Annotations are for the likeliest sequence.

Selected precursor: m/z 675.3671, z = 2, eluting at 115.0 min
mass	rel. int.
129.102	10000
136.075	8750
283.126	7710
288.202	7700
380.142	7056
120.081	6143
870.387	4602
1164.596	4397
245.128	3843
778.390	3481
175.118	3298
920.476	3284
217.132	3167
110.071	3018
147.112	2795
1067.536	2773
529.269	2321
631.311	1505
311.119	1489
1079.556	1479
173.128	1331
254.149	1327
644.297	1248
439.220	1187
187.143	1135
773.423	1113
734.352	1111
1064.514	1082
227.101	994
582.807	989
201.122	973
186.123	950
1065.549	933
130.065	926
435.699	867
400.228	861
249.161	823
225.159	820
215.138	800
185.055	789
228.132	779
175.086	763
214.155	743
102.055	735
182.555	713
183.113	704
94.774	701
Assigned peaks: 102.055 (imm. E); 120.081 (imm. F); 175.118 (y1); 186.123 (b2); 288.202 (y2); 582.807 (y9++); 773.423 (y6); 920.476 (y7); 1067.536 (y8); 1164.596 (y9)
Likeliest peptide: GKPFFQELDIR
Chance of being right: 0.99
Theoretical neutral mass: 1348.7139 Da
Explained intensity: 27%
Cleavages seen: 6 of 10
From protein: Sulfite reductase [NADPH] flavoprotein component (MET10, P39692)
Neutral mass: 1348.720 Da

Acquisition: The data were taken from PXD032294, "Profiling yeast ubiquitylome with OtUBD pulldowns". The origin of the sample is Saccharomyces cerevisiae. Experimental condition: material: whole cell lysate, affinity pulldown eluate; medium: YPD; time: mid-exponential phase. Protease: trypsin. Spectrometer: Q Exactive.